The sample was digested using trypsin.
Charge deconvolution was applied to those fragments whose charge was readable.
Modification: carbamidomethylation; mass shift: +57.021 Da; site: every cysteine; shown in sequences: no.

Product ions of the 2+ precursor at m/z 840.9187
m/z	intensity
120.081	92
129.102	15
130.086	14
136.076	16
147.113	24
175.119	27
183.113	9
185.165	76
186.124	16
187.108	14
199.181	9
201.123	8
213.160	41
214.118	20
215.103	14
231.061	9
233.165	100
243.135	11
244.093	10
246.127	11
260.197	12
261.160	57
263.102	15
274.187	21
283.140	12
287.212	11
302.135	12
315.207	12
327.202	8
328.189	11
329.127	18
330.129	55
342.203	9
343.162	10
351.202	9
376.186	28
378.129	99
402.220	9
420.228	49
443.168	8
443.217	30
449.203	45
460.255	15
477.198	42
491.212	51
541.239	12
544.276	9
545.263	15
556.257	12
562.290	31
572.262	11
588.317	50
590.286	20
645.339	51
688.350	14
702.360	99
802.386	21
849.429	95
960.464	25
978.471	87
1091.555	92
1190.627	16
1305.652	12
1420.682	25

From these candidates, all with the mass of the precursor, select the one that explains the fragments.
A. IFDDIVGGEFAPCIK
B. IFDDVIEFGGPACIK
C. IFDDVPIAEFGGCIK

B fits best.

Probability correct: 0.99
Fragment assignments:
120.081  F immonium
129.102  y1-18
130.086  y1-17
147.113  y1
185.165  internal VI-28
187.108  internal DV-28
213.160  internal VI
215.103  internal DV
231.061  internal DD
233.165  a2
243.135  internal IE
260.197  y2
261.160  b2
263.102  internal FD
283.140  internal GGPA
328.189  internal DVI
329.127  internal PAC
330.129  internal DDV
342.203  internal VIE
376.186  b3
378.129  internal FDD
402.220  y3-18
420.228  y3
443.217  internal DDVI
477.198  internal FDDV
491.212  b4
562.290  a5
588.317  y5
590.286  b5
645.339  y6
702.360  y7
849.429  y8
960.464  y9-18
978.471  y9
1091.555  y10
1190.627  y11
1305.652  y12
1420.682  y13